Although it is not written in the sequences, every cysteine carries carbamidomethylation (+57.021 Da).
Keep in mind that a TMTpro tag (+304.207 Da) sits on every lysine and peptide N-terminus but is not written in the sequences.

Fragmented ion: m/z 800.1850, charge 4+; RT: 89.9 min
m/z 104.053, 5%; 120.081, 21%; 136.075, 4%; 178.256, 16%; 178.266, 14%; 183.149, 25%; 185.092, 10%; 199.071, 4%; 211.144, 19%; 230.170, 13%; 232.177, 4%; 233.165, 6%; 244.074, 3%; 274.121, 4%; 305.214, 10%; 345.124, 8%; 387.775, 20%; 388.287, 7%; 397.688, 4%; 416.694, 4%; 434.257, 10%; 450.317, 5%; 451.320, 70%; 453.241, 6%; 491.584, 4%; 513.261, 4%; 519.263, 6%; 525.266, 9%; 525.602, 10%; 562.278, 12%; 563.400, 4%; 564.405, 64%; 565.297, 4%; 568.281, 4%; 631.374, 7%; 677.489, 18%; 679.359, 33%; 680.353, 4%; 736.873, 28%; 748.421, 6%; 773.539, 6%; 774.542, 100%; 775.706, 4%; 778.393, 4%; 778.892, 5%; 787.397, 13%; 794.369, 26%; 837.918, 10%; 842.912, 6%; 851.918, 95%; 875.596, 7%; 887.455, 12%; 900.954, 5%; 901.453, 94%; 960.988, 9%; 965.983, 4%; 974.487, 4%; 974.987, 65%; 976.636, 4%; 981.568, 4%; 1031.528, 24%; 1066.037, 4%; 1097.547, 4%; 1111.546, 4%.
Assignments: 451.320 [y1 +K], 564.405 [y2 +L], 677.489 [y3 +L], 774.542 [y4 +P], 387.775 [y4++], 875.596 [y5 +T], 976.636 [y6 +T], 434.257 [b1 +E], 565.297 [b2 +M], 794.369 [b4 +ND], 679.359 [b6++ +MK], 736.873 [b7++ +D], 787.397 [b8++ +T], 851.918 [b9++ +E], 901.453 [b10++ +V], 974.987 [b11++ +F], 1031.528 [b12++ +I], 1111.546 [b13++ +C], 778.393 [b8-H2O++], 842.912 [b9-H2O++], 965.983 [b11-H2O++], 183.149 [PL-CO internal], 211.144 [PL internal], 274.121 [IC internal], 104.053 [immonium M], 120.081 [immonium F], 305.214 [whole tag], 778.892 [b8-H2O++ 13C]
First choice: EMNDMKDTEVFICTTPLLK
P(correct): 99%
Lower-ranked matches: none close
PTMs: only the fixed ones | Calculated mass: 3196.7004 Da | Mass error: +3.3 ppm | Share of listed intensity explained: 77% | Backbone bonds with an ion: 16 of 18 | Taxon: Mus musculus | Observed mass: 3196.711 Da | Order taken from the database: N3-D4, M5-K6

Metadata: Organism(s): Mus musculus. The study asks how mutant CHCHD10 drives metabolic rewiring and the mitochondrial integrated stress response in the heart before bioenergetic failure. Heart tissue from CHCHD10 knock-in mutant mice and wild-type controls was profiled by proteomics. Experimental condition: material: heart. Digested with trypsin. Acquired on Orbitrap Fusion Lumos with HCD.